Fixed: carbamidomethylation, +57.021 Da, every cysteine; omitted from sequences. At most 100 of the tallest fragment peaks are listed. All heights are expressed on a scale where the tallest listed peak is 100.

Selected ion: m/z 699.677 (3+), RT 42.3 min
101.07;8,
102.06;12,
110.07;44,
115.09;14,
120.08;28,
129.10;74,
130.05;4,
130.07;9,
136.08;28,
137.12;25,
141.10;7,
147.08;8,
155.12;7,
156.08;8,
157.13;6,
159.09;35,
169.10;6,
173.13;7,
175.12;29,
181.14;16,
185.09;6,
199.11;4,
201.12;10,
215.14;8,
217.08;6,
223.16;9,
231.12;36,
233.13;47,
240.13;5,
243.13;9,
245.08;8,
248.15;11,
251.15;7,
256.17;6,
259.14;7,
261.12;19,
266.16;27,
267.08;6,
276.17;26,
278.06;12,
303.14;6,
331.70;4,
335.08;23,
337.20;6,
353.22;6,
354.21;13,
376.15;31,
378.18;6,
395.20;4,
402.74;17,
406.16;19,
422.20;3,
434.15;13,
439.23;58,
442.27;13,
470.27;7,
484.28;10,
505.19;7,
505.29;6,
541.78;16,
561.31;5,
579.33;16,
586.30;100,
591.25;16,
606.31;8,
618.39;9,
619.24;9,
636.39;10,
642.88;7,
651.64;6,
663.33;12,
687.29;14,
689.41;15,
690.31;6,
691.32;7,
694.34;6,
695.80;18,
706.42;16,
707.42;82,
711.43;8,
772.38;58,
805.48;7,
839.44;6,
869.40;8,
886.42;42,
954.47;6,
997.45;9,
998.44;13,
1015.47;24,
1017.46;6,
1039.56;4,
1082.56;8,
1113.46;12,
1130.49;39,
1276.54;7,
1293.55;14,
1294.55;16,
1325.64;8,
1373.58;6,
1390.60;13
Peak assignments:
immonium E 102.06
immonium H 110.07
immonium F 120.08
immonium Y 136.08
int. AP-CO 141.10
immonium W 159.09
int. AP 169.10
y1 175.12
int. EL-CO 215.14
int. DE-CO 217.08
int. PY-CO 233.13
int. EL 243.13
int. DE 245.08
b2-H2O 248.15
y2-NH3 259.14
int. PY 261.12
b2 266.16
y2 276.17
b6^2+ 354.21
int. PYD 376.15
y5-NH3^2+ 378.18
b7^2+ 402.74
y3-NH3 422.20
y3 439.23
int. KELA 442.27
b8^2+ 484.28
int. PYDE 505.19
b4-H2O 505.29
b9^2+ 541.78
y4 586.30
b10^2+ 606.31
int. PYDEN 619.24
b5 636.39
b11^2+ 663.33
y10-NH3^2+ 687.29
b6-H2O 689.41
y10^2+ 695.80
b6 707.42
y5 772.38
y6 886.42
y7-H2O 997.45
y7-NH3 998.44
y7 1015.47
b9 1082.56
y8-NH3 1113.46
y8 1130.49
y9-NH3 1276.54
y9 1293.55
y9 M+1 1294.55
b11 1325.64
y10-NH3 1373.58
y10 1390.60
ID: KHKELAPYDENWFYTR
Assignment confidence: 99%
PTMs: none
Elemental formula: C98H137N25O27
Intensity explained: 68%
Bonds covered: 12 of 15
From protein: Small ribosomal subunit protein eS19 (RPS19, P39019)
Residues: 41-56
Protein's organism: Homo sapiens
Stretches of unproven order: K1-H2, K3-L5

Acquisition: Species sampled: Homo sapiens. Recorded for this sample: material: cell lysate; method: SILAC, Q Exactive; silac pair: MCF-10A vs MCF-7. The fragments were produced by HCD.